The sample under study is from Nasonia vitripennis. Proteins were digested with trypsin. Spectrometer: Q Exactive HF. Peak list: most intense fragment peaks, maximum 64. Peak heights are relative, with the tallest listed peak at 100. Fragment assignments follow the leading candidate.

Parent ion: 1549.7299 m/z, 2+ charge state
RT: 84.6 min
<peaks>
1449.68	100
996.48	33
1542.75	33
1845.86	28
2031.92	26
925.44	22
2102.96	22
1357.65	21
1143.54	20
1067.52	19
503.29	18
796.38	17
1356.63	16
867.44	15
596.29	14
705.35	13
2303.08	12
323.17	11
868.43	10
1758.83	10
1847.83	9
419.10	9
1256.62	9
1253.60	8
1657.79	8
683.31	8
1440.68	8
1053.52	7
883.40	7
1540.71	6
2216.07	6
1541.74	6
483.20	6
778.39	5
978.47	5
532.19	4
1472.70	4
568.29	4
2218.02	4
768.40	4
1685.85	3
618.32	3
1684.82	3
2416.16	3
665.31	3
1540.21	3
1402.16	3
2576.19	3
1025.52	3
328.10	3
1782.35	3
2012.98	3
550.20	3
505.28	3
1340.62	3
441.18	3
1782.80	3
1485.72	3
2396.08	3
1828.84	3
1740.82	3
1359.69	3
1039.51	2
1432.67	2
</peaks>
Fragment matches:
503.29: y4
618.32: y5
705.35: y6
868.43: y7
925.44: y8
1143.54: y10
1256.62: y11
1357.65: y12
1485.72: y13
1542.75: y14
1657.79: y15
1758.83: y16
1845.86: y17
2031.92: y18
2216.07: y20
2303.08: y21
2416.16: y22
2576.19: y23
1449.68: y26^2
796.38: b7
883.40: b8
996.48: b9
1067.52: b10
1253.60: b11
1340.62: b12
2102.96: b19
1740.82: y16-H2O
1828.84: y17-NH3
1440.68: y26-H2O^2
978.47: b9-H2O
1540.71: precursor-H2O^2
323.17: int PPQ
483.20: int PPQC(+57.02)
596.29: int PPQC(+57.02)L
683.31: int PPQC(+57.02)LS
Top hit: AEPPQC(+57.02)LSLAWSTDGQTLFAGYSDNTIR
Posterior probability: 0.99
Alternative assignments: nothing close
Mods: carbamidomethylation on C6
Calculated mass: 3097.4451 Da
Precursor error: +0.0 ppm
Cleavages seen: 21 of 27
From protein: Small ribosomal subunit protein RACK1 (100117752, A0A7M7QRJ8)
Taxon: Nasonia vitripennis
Precursor neutral mass: 3097.445 Da
Stretches of unproven order: A1-E2, P3-Q5, N25-R28